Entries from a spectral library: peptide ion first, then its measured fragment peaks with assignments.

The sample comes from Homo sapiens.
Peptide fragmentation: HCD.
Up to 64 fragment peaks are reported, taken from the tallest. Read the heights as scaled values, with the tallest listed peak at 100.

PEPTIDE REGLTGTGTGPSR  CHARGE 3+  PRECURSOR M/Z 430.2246
129.10(28), 131.08(15) <int. TG-28>, 141.07(8) <int. TG-18>, 147.11(8)
157.10(7), 159.08(14) <int. TG>, 175.12(25) <y1>, 180.11(19) <y3^2+>
208.62(7) <y4^2+>, 208.95(53), 210.95(21), 228.17(7)
232.14(13), 262.15(15) <y2>, 270.15(22) <b5-18^2+>, 278.64(33) <y6-18^2+>
279.15(6) <b5^2+>, 298.66(6) <b6-18^2+>, 313.26(6), 318.92(11)
320.16(15), 320.92(22), 335.19(15), 343.17(37) <b3>
347.20(7), 348.67(14), 355.68(12), 357.68(18) <y8-18^2+>
359.03(6), 359.20(55) <y3>, 360.03(35), 360.20(8)
361.03(16), 363.70(21), 377.70(21) <b8-18^2+>, 381.72(12)
386.71(13), 397.54(12), 399.20(22) <y4-17>, 403.54(44)
409.55(15), 416.23(100) <y4>, 418.22(33), 419.21(12)
424.22(6) <prec-18^3+>, 428.26(35) <a4>, 456.26(81) <b4>, 513.28(16)
517.27(50) <y5>, 529.31(16), 539.29(19) <b5-18>, 556.28(41) <y6-18>
557.31(43) <b5>, 574.29(68) <y6>, 586.33(7) <a6>, 589.31(6)
614.33(52) <b6>, 657.33(7) <y7-18>, 675.36(13), 687.38(13) <a7>
696.34(15), 714.35(24) <y8-18>, 715.37(22) <b7>, 772.39(21) <b8>
Reliability: 99%

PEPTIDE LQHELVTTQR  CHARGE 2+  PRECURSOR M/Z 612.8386
110.07(40) <immonium H>, 116.79(2), 128.53(3), 129.10(7)
131.12(9), 168.49(3), 175.12(5) <y1>, 198.92(3)
204.13(5), 206.14(3), 209.14(9), 230.12(4)
230.81(3), 237.13(10), 239.11(7) <int. HE-28>, 242.15(9) <b2>
249.10(7) <int. HE-18>, 249.16(4), 267.11(27) <int. HE>, 299.06(4)
314.17(5), 355.07(15), 357.07(22), 361.20(5) <b3-18>
379.21(26) <b3>, 404.22(5) <y3>, 423.16(5), 479.27(5)
491.23(4) <b4-17>, 492.27(100) <y8^2+>, 505.27(36) <y4>, 508.25(7) <b4>
547.29(17) <y9-18^2+>, 547.79(15) <y9-17^2+>, 595.32(20), 604.34(42) <y5>
604.81(5), 621.34(7) <b5>, 717.43(54) <y6>, 846.47(73) <y7>
983.53(63) <y8>, 989.49(19)
Reliability: 99%

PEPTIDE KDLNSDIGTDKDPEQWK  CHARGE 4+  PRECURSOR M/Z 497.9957
110.07(7), 120.08(43), 129.10(36) <y1-18>, 130.09(8) <y1-17>
134.05(14), 136.08(7), 147.11(15) <y1>, 159.08(13) <int. GT>
159.09(11) <immonium W>, 171.10(7), 187.07(10), 191.12(11)
199.18(7), 201.12(17), 203.07(8) <int. SD>, 219.11(8)
221.08(25), 226.12(11) <b2-18>, 228.14(12) <int. LN>, 231.16(11)
244.13(12) <b2>, 250.99(82), 263.10(6), 286.14(10) <int. DIG>
331.13(10), 333.19(19) <y2>, 355.16(7) <int. PEQ>, 357.22(10) <b3>
378.13(10), 382.70(29), 401.17(9), 444.23(8) <y3-17>
449.17(14), 454.23(13) <b4-17>, 471.26(7) <b4>, 473.29(7)
500.23(6), 517.23(20), 520.24(9), 523.25(16) <y8^2+>
540.28(7) <b5-18>, 548.24(18), 558.29(10) <b5>, 573.78(9) <y9^2+>
588.31(14), 589.31(15), 591.80(9), 593.28(35) <y10-18^2+>
602.29(73) <y10^2+>, 649.83(7) <y11-18^2+>, 655.31(11) <b6-18>, 656.29(16) <b6-17>
658.83(8) <y11^2+>, 659.35(19), 660.35(21), 673.32(100) <b6>
687.35(57) <y5>, 729.37(7), 764.40(23), 778.34(8)
781.48(9), 802.38(17) <y6>, 807.42(8), 930.47(6) <y7>
Reliability: 99%

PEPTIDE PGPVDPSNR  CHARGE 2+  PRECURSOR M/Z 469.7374
127.09(4) <a2>, 129.10(2), 145.10(3), 155.08(12) <b2>
169.13(13) <int. PV-28>, 173.09(1), 175.12(3) <y1>, 197.13(7) <int. PV>
226.15(2), 252.13(3) <b3>, 254.15(2) <int. GPV>, 312.16(12) <int. PVD>
323.21(9) <a4>, 351.20(7) <b4>, 369.18(5) <int. GPVD>, 392.70(8) <y7^2+>
420.22(2), 421.21(3) <y8^2+>, 438.23(2) <a5>, 448.22(3) <b5-18>
455.24(1) <y4-18>, 456.22(2) <y4-17>, 466.23(31) <b5>, 473.25(100) <y4>
588.27(22) <y5>, 619.24(2), 687.34(5) <y6>, 784.39(10) <y7>
841.42(16) <y8>
Reliability: 99%